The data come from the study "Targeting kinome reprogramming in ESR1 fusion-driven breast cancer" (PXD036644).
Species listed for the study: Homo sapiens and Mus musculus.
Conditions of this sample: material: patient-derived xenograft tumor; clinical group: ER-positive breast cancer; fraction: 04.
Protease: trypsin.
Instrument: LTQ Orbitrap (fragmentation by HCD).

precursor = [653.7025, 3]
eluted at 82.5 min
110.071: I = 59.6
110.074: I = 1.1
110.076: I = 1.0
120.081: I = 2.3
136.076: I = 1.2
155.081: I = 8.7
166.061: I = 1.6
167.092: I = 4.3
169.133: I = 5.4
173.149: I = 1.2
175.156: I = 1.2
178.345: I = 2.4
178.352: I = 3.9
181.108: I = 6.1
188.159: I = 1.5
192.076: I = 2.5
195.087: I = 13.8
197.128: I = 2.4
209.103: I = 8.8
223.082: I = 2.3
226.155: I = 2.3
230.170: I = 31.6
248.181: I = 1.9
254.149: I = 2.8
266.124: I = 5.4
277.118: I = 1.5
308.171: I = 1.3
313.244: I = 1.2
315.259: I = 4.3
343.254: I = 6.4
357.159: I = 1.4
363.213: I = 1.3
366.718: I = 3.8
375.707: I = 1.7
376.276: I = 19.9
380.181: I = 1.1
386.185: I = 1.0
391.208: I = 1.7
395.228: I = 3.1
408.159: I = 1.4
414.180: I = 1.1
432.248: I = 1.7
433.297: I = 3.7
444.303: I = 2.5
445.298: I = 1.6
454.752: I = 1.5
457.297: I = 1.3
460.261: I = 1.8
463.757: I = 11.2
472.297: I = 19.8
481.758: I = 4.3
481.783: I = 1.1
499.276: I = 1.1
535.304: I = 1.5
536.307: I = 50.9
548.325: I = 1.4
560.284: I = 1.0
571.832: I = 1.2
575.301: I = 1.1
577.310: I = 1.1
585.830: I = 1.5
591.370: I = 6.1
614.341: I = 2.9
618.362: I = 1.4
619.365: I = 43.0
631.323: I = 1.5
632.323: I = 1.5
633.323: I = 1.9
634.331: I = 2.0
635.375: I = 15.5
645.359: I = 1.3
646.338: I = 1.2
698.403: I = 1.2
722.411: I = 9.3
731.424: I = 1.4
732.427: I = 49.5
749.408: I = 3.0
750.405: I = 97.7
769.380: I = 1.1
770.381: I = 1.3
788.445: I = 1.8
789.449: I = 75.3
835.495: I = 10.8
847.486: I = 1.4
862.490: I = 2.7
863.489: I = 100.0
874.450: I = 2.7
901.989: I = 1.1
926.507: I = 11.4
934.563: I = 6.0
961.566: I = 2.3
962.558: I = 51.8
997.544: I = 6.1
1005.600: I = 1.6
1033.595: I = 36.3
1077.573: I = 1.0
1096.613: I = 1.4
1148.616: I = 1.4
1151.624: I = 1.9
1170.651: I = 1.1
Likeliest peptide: (+229.16)-LEFMLVAHGPVC(+57.02)K(+229.16), secure
Formula: C84[13C]8H149N19[15N]2O21S2
Calculated mass: 1958.0887 Da
Precursor error: -1.6 ppm
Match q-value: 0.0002
Neutral mass: 1958.086 Da
Order taken from the database: none
Explained peaks:
* 863.489 = b5
* 750.405 = b4
* 789.449 = y5
* 110.071 = imm(H)
* 962.558 = b6
* 536.307 = y2
* 732.427 = y4
* 619.365 = b3
* 1033.595 = b7
* 230.170 = intact tag
* 376.276 = y1
* 472.297 = b2
* 635.375 = y3
* 195.087 = internal HG
* 926.507 = y6
* 463.757 = y6²⁺
* 835.495 = a5
* 722.411 = a4
* 209.103 = internal AH
* 155.081 = internal GP
* 343.254 = b1
* 997.544 = y7
* 181.108 = internal AH-CO
* 591.370 = a3
* 934.563 = a6
* 169.133 = internal PV-CO
* 266.124 = internal AHG
* 315.259 = a1
* 167.092 = internal HG-CO
* 366.718 = y4²⁺
* 395.228 = y5²⁺
* 614.341 = b9²⁺
* 254.149 = internal GPV
* 444.303 = a2
* 197.128 = internal PV
* 120.081 = imm(F)
* 391.208 = internal HGPV
* 1005.600 = a7
* 277.118 = internal EF
* 585.830 = b8²⁺
* 408.159 = internal EFM
* 357.159 = internal PVC(+57.02)
* 1096.613 = y8
* 308.171 = internal VAH
* 499.276 = y7²⁺
* 1170.651 = b8
* 414.180 = internal GPVC(+57.02)
Another precursor seems to contribute: (+229.16)-TEWLDGK(+229.16), 2+, precursor 653.87. Ions: y2 433.297, b2 460.261, y3 548.325, b3 646.338, y5 847.486, b5 874.450